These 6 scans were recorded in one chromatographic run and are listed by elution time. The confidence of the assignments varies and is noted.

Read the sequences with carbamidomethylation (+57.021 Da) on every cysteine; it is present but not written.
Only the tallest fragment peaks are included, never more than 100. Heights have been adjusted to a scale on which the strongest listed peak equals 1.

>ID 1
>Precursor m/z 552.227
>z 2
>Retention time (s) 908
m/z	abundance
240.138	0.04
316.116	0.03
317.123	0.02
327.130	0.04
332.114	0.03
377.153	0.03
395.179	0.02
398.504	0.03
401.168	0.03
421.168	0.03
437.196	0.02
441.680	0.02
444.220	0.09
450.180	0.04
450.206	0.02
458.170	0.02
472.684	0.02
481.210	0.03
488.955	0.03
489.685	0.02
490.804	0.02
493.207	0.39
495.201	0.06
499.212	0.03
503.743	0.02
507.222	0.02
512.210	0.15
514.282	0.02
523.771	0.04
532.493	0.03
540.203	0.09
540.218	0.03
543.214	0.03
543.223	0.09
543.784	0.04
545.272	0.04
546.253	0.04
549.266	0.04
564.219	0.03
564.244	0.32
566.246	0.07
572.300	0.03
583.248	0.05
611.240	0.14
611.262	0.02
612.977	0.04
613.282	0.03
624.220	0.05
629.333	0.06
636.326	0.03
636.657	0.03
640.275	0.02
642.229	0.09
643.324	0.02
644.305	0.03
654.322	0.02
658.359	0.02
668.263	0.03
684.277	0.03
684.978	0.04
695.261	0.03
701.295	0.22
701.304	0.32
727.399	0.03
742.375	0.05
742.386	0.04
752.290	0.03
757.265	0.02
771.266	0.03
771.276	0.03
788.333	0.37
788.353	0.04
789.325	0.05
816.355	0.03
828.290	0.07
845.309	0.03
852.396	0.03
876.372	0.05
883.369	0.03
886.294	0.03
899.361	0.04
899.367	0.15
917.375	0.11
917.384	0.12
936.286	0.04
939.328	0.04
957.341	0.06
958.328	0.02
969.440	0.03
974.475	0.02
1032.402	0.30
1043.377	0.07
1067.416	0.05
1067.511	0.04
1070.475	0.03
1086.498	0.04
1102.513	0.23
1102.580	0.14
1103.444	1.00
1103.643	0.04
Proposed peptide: unassigned

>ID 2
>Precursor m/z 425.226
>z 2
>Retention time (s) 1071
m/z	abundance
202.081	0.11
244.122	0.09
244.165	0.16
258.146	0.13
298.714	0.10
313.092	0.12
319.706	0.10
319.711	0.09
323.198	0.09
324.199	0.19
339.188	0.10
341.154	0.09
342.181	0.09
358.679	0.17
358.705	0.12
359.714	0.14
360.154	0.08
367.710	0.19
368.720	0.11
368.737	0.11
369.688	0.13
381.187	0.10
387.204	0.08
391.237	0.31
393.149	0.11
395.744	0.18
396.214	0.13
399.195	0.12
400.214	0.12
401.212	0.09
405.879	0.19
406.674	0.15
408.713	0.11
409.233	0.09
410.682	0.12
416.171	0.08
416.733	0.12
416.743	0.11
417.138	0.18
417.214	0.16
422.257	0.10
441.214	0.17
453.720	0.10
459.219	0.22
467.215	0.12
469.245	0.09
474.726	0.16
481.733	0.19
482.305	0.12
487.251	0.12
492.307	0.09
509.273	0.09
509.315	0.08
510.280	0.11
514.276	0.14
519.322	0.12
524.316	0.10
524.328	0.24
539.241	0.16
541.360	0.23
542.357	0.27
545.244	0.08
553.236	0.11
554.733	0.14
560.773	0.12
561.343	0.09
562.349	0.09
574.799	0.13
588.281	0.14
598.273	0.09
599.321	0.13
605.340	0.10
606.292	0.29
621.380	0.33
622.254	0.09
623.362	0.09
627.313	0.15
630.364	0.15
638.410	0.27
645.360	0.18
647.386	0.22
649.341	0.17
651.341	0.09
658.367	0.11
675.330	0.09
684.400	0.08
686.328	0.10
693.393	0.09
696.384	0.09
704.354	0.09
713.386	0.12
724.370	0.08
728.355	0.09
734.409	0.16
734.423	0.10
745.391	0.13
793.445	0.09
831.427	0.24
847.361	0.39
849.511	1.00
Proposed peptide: unassigned

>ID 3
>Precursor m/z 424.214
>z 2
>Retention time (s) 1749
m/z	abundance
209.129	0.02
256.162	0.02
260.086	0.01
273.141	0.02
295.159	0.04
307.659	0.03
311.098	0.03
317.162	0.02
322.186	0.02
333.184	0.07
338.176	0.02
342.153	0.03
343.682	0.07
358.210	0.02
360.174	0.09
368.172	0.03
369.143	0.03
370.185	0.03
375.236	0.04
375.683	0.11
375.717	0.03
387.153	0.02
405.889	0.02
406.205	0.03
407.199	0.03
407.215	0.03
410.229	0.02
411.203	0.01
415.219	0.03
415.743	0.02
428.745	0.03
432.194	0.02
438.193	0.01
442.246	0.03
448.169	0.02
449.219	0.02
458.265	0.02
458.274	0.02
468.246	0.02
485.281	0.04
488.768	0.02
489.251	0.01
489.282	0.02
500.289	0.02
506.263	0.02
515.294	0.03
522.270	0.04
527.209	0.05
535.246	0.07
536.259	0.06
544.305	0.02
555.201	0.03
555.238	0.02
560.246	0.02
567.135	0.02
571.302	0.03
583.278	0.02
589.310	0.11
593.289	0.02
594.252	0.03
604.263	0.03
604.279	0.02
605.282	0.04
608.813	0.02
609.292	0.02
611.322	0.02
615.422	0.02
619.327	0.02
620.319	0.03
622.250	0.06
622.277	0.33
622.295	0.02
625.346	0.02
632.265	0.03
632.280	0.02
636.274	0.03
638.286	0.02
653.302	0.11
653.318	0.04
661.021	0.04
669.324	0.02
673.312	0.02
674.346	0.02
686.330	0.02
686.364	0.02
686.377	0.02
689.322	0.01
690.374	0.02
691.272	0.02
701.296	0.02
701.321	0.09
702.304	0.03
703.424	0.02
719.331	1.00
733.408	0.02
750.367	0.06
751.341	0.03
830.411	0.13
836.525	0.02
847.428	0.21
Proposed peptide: no reliable match

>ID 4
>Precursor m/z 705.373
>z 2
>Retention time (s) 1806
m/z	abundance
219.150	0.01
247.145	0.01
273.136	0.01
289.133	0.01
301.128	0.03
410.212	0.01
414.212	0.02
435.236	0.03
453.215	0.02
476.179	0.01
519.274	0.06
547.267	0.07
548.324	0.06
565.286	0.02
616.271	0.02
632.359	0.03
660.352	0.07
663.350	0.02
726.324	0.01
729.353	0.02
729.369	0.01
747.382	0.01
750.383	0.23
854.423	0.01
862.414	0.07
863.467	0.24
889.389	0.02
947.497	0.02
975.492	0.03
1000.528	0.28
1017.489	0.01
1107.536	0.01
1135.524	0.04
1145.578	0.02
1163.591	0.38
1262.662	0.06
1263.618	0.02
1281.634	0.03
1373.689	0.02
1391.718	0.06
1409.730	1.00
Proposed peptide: unassigned

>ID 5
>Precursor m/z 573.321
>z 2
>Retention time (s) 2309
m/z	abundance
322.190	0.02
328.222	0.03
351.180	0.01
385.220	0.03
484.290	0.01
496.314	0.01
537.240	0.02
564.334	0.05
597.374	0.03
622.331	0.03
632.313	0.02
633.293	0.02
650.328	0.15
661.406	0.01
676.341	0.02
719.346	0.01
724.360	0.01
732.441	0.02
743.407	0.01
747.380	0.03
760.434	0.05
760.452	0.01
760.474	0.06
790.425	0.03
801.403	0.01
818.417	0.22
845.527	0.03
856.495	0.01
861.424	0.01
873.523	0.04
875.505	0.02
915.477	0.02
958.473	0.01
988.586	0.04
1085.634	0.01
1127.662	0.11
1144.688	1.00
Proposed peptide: unknown

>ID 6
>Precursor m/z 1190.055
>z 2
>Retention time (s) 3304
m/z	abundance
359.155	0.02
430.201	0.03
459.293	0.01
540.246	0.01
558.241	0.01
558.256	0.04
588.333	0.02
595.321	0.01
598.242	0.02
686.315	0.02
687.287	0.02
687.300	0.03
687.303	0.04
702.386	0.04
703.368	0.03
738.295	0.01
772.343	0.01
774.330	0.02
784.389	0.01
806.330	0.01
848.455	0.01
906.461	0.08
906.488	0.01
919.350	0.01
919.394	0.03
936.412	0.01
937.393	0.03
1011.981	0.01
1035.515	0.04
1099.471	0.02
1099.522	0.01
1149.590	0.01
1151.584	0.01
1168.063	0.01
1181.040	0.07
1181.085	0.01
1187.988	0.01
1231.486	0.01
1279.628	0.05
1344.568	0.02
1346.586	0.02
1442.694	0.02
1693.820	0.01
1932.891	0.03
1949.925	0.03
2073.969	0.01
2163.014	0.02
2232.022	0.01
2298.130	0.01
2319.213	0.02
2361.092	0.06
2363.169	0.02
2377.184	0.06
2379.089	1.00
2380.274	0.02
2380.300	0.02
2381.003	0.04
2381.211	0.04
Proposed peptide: no reliable match
A peptide near this m/z would explain some peaks: TDAAAQQSYYMIEGFNEALQK (2+), giving b4 (359.155); y4 (459.293); b6 (558.256); y5 (588.333); b7 (686.315); b9 (936.412); y9 (1035.515); b10 (1099.471); y11 (1279.628); y12 (1442.694)

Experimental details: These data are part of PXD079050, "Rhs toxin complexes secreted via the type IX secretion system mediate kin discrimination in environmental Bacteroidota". Taxon: Chryseobacterium nematophagum. Conditions of this sample: material: culture supernatant (secreted proteins); time: overnight culture; extract: TCA precipitation. Enzyme used for proteolysis: trypsin. What were the spectra measured on? timsTOF HT.